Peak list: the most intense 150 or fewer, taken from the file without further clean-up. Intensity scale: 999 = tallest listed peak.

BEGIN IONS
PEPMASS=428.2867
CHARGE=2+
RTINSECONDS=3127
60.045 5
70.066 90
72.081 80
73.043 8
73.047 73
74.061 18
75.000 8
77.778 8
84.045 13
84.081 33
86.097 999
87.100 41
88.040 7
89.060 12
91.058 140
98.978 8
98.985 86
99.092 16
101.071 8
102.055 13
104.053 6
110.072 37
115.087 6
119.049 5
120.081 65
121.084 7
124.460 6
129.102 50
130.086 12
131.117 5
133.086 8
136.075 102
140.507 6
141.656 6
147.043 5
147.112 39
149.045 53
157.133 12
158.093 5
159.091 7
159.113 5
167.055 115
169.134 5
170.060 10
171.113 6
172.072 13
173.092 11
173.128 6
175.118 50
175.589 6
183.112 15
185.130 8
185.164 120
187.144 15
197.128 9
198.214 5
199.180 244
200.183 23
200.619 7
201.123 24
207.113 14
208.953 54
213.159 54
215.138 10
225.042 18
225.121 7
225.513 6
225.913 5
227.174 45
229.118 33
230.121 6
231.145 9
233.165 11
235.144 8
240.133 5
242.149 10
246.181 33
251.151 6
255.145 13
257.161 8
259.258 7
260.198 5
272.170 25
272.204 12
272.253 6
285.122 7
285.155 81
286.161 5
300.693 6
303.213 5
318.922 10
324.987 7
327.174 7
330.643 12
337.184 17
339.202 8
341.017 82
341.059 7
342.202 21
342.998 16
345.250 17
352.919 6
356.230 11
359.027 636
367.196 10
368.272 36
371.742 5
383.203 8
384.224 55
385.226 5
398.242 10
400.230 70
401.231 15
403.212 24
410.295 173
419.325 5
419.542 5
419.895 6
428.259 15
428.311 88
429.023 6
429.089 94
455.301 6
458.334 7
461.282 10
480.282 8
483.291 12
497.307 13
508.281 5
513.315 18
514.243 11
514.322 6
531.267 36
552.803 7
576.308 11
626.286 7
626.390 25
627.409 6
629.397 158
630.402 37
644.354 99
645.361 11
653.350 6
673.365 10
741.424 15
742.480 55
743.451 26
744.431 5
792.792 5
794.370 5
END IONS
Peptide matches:
1. LLGNLVVK	99%
Chemical formula: C40H74N10O10 | Monoisotopic mass: 854.5589 Da | Share of listed intensity explained: 37% | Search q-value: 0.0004 | Residues whose order the peaks leave open: G3-N4
Explained peaks: [(147.11, "y1"), (246.18, "y2"), (345.25, "y3"), (458.33, "y4"), (629.40, "y6"), (742.48, "y7"), (371.74, "y7 2+"), (227.17, "b2"), (398.24, "b4"), (129.10, "y1-H2O"), (130.09, "y1-NH3"), (199.18, "a2"), (285.16, "internal LGN"), (384.22, "internal GNLV"), (72.08, "V immonium"), (84.08, "K-NH3 immonium"), (86.10, "L/I immonium"), (87.10, "L/I immonium isotope"), (200.18, "a2 isotope"), (286.16, "internal LGN isotope"), (385.23, "internal GNLV isotope"), (630.40, "y6 isotope")]

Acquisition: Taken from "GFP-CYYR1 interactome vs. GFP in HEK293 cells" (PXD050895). Sample: Homo sapiens. Recorded for this sample: strain: HEK293; material: cell lysate; extract: GFP-Trap affinity pull-down. The enzyme used for digestion was trypsin. Instrument: Q Exactive HF-X (fragmentation by HCD).